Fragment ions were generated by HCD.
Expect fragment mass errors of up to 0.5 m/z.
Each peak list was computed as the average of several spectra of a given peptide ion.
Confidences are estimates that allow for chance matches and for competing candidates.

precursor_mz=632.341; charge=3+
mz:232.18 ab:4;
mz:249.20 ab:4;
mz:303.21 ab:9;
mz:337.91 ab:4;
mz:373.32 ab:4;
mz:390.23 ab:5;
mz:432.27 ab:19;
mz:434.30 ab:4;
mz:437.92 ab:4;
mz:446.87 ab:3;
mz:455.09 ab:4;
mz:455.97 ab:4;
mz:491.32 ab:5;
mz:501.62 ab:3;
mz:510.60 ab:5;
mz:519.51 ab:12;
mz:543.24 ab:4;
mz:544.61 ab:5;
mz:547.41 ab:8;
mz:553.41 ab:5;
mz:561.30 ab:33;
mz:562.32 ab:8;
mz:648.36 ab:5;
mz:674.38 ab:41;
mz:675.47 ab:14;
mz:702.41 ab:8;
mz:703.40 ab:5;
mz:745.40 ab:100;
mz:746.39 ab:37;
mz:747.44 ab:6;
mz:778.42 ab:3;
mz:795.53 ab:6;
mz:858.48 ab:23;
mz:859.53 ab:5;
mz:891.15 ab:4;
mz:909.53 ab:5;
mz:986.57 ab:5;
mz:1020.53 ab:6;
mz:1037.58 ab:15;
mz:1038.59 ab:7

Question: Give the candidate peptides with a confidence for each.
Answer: GKNQL(+6)TFNQIALEEAGR
Estimated confidence: 0.99

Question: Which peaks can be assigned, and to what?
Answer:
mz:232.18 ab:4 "y(2)";
mz:249.20 ab:4 "?";
mz:303.21 ab:9 "y(3)";
mz:337.91 ab:4 "?";
mz:373.32 ab:4 "y(7)++";
mz:390.23 ab:5 "?";
mz:432.27 ab:19 "y(4)";
mz:434.30 ab:4 "?";
mz:437.92 ab:4 "?";
mz:446.87 ab:3 "?";
mz:455.09 ab:4 "?";
mz:455.97 ab:4 "?";
mz:491.32 ab:5 "?";
mz:501.62 ab:3 "?";
mz:510.60 ab:5 "?";
mz:519.51 ab:12 "b(9)++";
mz:543.24 ab:4 "y(5)-H2O";
mz:544.61 ab:5 "?";
mz:547.41 ab:8 "b(5)";
mz:553.41 ab:5 "?";
mz:561.30 ab:33 "y(5)";
mz:562.32 ab:8 "y(5) isotope";
mz:648.36 ab:5 "b(6)";
mz:674.38 ab:41 "y(6)";
mz:675.47 ab:14 "y(6) isotope";
mz:702.41 ab:8 "?";
mz:703.40 ab:5 "?";
mz:745.40 ab:100 "y(7)";
mz:746.39 ab:37 "y(7) isotope";
mz:747.44 ab:6 "?";
mz:778.42 ab:3 "b(7)-NH3";
mz:795.53 ab:6 "b(7)";
mz:858.48 ab:23 "y(8)";
mz:859.53 ab:5 "y(8) isotope";
mz:891.15 ab:4 "?";
mz:909.53 ab:5 "b(8)";
mz:986.57 ab:5 "y(9)";
mz:1020.53 ab:6 "b(9)-NH3";
mz:1037.58 ab:15 "b(9)";
mz:1038.59 ab:7 "b(9) isotope"

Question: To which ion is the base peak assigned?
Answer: m/z 745.40 is identified as y(7), representing the last 7 residues (ALEEAGR), charge 1+.